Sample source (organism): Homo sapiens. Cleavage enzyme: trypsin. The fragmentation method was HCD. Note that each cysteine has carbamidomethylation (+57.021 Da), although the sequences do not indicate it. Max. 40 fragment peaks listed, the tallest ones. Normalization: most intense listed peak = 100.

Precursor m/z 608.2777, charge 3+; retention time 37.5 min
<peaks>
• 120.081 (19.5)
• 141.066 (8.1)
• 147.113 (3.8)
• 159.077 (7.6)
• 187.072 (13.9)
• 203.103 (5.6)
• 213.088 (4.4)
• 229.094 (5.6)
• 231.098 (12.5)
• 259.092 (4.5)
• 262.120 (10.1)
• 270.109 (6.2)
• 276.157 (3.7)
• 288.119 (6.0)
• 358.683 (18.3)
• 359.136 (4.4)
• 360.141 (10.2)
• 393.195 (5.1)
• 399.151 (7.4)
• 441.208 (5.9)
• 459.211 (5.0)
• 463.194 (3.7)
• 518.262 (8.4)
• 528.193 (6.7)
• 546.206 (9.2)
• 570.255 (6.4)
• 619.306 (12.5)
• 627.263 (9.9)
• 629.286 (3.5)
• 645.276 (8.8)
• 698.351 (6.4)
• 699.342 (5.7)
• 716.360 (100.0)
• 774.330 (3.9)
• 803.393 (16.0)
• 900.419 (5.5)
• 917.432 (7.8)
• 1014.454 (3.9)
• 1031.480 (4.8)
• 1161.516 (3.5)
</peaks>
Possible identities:
1. ADTEEVFNNSPTNQEK 99%
Chemical formula: C75H115N21O32
Calculated monoisotopic mass: 1821.8017 Da
Precursor mass error: +5.2 ppm
From protein: Probable methyltransferase-like protein 25 (METTL25, Q8N6Q8)
Neutral mass: 1821.811 Da
Residues the ladder does not order: A1-D2, N13-Q14
Ions assigned: y6 716.360 | F immonium 120.081 | y6^2 358.683 | y7 803.393 | b2 187.072 | y5 619.306 | internal-TE 231.098 | internal-TEE 360.141 | internal-FN 262.120 | b6-H2O 627.263 | b5 546.206 | b6 645.276 | y4 518.262 | y8 917.432 | a2 159.077 | b4-H2O 399.151 | b5-H2O 528.193 | internal-PTNQE 570.255 | y6-H2O 698.351 | b3-H2O 270.109 | b3 288.119 | internal-PTNQ 441.208 | internal-NN 229.094 | internal-TE-CO 203.103 | y7-H2O^2 393.195 | internal-TEEV 459.211 | y9 1031.480 | internal-EE 259.092 | internal-TE-H2O 213.088 | b7-H2O 774.330 | y9-NH3 1014.454 | y1 147.113 | y2 276.157 | internal-FNNS 463.194 | y10-NH3 1161.516